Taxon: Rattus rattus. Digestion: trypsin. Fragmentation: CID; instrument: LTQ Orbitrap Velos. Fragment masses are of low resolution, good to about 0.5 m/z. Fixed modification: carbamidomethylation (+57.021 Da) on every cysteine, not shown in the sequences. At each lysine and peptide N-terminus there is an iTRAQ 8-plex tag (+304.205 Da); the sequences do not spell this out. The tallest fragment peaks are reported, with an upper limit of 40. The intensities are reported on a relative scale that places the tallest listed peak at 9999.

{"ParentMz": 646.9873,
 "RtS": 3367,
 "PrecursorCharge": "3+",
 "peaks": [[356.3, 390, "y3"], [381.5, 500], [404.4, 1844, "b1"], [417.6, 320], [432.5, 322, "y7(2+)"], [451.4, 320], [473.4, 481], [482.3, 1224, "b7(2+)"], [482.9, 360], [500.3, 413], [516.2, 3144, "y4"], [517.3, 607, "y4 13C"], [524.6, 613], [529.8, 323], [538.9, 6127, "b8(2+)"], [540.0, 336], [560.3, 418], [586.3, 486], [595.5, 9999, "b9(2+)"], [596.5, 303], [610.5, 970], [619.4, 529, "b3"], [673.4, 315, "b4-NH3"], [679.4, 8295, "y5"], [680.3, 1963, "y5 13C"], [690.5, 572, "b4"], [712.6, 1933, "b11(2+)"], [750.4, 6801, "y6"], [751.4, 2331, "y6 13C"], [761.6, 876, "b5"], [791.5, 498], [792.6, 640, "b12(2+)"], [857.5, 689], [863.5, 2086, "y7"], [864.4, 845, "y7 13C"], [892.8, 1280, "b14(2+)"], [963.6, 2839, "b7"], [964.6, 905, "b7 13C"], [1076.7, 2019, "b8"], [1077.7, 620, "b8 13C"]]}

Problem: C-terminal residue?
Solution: H, that is, histidine.

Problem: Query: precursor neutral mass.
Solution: 1937.940 Da [(m/z − 1.00728) × 3].

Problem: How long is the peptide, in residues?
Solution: A total of 15 residues.

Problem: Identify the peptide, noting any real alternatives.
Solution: VSQAASDLLAYCEAH, very strong, 99%

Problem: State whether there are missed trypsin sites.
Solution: No.